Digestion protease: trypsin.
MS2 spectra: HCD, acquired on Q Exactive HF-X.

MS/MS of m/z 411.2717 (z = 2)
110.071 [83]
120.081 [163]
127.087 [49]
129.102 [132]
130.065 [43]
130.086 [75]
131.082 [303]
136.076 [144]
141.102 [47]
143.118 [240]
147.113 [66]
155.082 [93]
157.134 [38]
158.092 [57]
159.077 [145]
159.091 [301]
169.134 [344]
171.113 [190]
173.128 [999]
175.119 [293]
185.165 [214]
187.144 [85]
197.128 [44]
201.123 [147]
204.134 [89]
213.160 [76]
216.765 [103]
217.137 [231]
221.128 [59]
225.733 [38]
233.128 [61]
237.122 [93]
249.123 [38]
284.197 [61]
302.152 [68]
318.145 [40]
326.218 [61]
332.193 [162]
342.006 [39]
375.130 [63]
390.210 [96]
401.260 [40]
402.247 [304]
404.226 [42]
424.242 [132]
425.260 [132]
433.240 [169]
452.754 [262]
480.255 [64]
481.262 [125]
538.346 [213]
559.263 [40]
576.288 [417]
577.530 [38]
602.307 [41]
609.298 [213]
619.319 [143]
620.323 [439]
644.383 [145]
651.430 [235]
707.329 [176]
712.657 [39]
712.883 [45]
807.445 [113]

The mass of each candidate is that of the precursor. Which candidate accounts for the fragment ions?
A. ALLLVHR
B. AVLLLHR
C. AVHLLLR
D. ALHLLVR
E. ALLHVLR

The answer is AVLLLHR, option B. Matched b and y ion counts: 1 for A, 7 for B, 4 for C, 1 for D and 1 for E.

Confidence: 0.90
Fragment annotation: 110.07 (immonium H) | 143.12 (a2) | 158.09 (y1-17) | 171.11 (b2) | 175.12 (y1) | 284.20 (b3) | 326.22 (y5^2) | 425.26 (y3) | 538.35 (y4) | 651.43 (y5)